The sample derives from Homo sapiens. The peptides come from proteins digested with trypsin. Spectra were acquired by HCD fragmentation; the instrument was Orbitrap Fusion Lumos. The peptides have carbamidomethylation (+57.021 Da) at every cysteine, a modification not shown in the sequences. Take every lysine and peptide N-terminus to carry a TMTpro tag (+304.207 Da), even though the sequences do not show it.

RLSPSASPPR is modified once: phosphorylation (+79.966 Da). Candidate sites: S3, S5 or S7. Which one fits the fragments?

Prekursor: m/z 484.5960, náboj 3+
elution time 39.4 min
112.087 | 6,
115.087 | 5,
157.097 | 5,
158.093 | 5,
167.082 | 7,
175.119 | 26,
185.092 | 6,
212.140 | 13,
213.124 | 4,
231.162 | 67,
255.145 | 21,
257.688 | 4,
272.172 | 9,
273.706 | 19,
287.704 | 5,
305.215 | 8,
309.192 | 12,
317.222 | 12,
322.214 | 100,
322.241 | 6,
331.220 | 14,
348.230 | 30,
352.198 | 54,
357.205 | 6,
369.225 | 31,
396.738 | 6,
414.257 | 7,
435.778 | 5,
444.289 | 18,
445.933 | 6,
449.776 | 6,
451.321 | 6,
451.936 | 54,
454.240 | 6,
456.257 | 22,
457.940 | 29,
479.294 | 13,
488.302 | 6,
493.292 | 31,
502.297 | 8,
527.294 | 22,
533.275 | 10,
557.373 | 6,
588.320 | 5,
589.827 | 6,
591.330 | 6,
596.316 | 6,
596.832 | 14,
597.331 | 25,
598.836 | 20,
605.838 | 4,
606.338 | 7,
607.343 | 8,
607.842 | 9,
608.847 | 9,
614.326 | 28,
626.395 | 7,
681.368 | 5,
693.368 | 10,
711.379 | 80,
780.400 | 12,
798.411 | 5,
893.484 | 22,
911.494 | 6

Fits S3, not S5: y6 at 614.326 and y7 at 711.379. y5 at 527.294, y6 at 614.326 and y7 at 711.379 can be explained by S3 but not by S7. S3 carries the modification: RLS[Phospho]PSASPPR.

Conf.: 0.99
Assignments: 112.087: imm(R-NH3), 157.097: internal PS-CO, 158.093: y1-NH3, 167.082: internal PS-H2O, 175.119: y1, 185.092: internal PS, 231.162: b1²⁺, 255.145: y2-NH3, 272.172: y2, 287.704: b2²⁺, 305.215: intact tag, 322.214: b3-H3PO4²⁺, 352.198: y3-NH3, 369.225: y3, 414.257: b5-H3PO4²⁺, 449.776: b6-H3PO4²⁺, 451.936: precursor-H3PO4³⁺, 454.240: b5-H2O²⁺, 456.257: y4, 493.292: b7-H3PO4²⁺, 527.294: y5, 533.275: b7-H2O²⁺, 557.373: b2-NH3, 596.316: y6-H2O, 614.326: y6, 693.368: y7-H2O, 711.379: y7, 780.400: y8-H3PO4, 893.484: y9-H3PO4